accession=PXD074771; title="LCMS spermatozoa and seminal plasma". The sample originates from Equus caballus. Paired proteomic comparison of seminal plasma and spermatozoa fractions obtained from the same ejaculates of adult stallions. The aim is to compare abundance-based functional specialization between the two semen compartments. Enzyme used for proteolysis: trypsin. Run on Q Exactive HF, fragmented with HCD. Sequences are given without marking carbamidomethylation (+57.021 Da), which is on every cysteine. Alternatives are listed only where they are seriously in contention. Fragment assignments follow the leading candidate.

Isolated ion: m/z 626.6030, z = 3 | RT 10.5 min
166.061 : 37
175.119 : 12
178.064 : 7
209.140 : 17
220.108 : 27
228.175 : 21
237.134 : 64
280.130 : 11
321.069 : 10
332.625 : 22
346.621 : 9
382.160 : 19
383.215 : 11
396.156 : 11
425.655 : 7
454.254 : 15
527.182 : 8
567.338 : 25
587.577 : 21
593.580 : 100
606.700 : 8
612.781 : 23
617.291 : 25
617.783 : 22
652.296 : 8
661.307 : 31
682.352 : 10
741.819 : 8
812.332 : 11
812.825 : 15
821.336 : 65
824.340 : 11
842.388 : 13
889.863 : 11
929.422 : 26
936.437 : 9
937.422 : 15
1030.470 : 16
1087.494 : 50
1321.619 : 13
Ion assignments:
m/z 593.58: y15^3+
m/z 821.34: y14^2+
m/z 237.13: b2
m/z 1087.49: y10
m/z 661.31: y12^2+
m/z 929.42: y8
m/z 567.34: y5
m/z 612.78: y11^2+
m/z 209.14: a2
m/z 1030.47: y9
m/z 454.25: y4
m/z 812.83: y14-17^2+
m/z 842.39: y7
m/z 1321.62: y12
m/z 175.12: y1
m/z 396.16: b6^2+
m/z 383.22: y3
m/z 812.33: y14-18^2+
m/z 889.86: y15^2+
m/z 682.35: y6
m/z 321.07: internal CC
m/z 652.30: y12-18^2+
Peptide candidates:
#1 VHCCPHGTSCDLAHAR (confidence 0.99)
Modified residues: only the fixed ones; Elemental formula: C74H116N28O24S3; Mass error: -0.4 ppm; Share of listed intensity explained: 66%; Bonds covered: 13 of 15; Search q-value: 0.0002; Protein match: Progranulin (GRN, F7AB03); Location: 169-184; Species: Equus caballus; Observed mass: 1876.787 Da